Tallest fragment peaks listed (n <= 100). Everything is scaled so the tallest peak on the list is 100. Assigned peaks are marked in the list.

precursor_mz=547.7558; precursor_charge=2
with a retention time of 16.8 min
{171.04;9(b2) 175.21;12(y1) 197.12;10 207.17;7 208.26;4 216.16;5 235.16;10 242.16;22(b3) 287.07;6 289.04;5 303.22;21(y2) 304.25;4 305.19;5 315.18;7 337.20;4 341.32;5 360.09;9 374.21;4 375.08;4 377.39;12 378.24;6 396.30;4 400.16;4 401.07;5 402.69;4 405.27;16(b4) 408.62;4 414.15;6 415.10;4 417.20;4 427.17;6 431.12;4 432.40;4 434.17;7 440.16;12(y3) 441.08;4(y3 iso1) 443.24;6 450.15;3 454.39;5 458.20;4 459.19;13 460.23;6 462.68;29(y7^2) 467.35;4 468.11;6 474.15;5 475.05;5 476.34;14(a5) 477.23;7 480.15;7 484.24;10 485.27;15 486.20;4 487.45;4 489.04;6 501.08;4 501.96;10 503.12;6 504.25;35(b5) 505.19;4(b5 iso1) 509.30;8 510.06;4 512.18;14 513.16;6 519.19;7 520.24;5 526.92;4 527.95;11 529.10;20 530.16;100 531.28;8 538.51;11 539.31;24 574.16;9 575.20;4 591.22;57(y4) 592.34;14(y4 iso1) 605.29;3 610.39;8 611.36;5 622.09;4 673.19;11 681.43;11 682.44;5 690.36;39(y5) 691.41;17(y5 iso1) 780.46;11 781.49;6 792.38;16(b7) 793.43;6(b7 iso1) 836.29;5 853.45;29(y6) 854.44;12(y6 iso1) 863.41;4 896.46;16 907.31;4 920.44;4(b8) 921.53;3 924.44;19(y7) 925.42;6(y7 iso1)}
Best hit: GLAYVC(+47.98)HQR, 0.90
Mods: trioxidation on C6 | Calculated mass: 1093.4975 Da | Precursor mass error: -0.4 ppm | Bonds covered: 7 of 8 | From protein: Glutamine--tRNA ligase (QARS1, P47897) | Residues: 353-361 | Neutral mass: 1093.497 Da | Order not fixed by the main ion series: G1-L2

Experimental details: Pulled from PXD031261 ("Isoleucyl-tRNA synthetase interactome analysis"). Material from Homo sapiens was analysed. Anti-Flag M2 affinity purification from transiently transfected HEK293T lysates, Flag peptide elution, SDS-PAGE, in-gel trypsin digestion; EASY-nLC 1200 with PepMap C18 column coupled to Orbitrap Fusion Lumos; SEQUEST search. Recorded for this sample: strain: HEK293T; material: cells; extract: anti-Flag affinity purification eluate, in-gel tryptic digest. The enzyme used for digestion was trypsin. Mass spectrometer: Orbitrap Fusion Lumos. Fragmentation method: CID. Fragment masses are of low resolution, good to about 0.5 m/z.